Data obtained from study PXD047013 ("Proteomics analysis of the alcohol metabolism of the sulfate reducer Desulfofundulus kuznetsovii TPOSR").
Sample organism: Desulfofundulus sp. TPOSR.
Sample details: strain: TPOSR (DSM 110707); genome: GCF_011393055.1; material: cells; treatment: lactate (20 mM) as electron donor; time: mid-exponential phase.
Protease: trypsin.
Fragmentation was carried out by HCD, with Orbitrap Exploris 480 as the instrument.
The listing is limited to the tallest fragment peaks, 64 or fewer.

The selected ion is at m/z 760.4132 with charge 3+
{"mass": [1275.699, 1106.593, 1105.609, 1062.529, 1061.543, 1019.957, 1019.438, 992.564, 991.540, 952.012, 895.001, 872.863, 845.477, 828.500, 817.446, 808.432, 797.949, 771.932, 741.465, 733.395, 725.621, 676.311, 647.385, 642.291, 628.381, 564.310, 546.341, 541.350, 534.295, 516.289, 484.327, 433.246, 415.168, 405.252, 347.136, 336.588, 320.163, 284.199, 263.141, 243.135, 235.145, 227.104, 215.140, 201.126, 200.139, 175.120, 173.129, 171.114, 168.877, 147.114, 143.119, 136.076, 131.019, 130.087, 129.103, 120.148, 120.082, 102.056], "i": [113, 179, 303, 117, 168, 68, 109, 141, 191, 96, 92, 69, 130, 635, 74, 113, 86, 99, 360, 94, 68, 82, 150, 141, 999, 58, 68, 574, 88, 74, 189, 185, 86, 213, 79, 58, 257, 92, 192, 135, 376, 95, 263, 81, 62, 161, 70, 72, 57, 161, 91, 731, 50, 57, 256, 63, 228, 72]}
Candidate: YVGIITPEMGINYSLSGPVLR
P(correct): 99%
Modified residues: none | Elemental formula: C104H167N25O30S | Calculated mass: 2278.2031 Da | Matched intensity: 67% | Backbone bonds with an ion: 13 of 20 | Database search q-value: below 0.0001 | Precursor neutral mass: 2278.218 Da | Order taken from the database: Y1-V2, I5-T6, P7-M9, N12-Y13, P18-L20
Annotated peaks: [(102.056, "E immonium"), (136.076, "Y immonium"), (143.119, "internal GI-CO"), (171.114, "internal GI"), (173.129, "internal SL-CO"), (175.120, "y1+"), (201.126, "internal SL"), (215.140, "internal IT"), (227.104, "internal PE"), (235.145, "a2+"), (263.141, "b2+"), (284.199, "internal GII"), (320.163, "b3+"), (405.252, "a4+"), (415.168, "internal PEMG"), (433.246, "b4+"), (484.327, "y4+"), (541.350, "y5+"), (628.381, "y6+"), (642.291, "internal PEMGIN"), (647.385, "b6+"), (741.465, "y7+"), (828.500, "y8+"), (1061.543, "b10+"), (1105.609, "y10+"), (1275.699, "y12+")]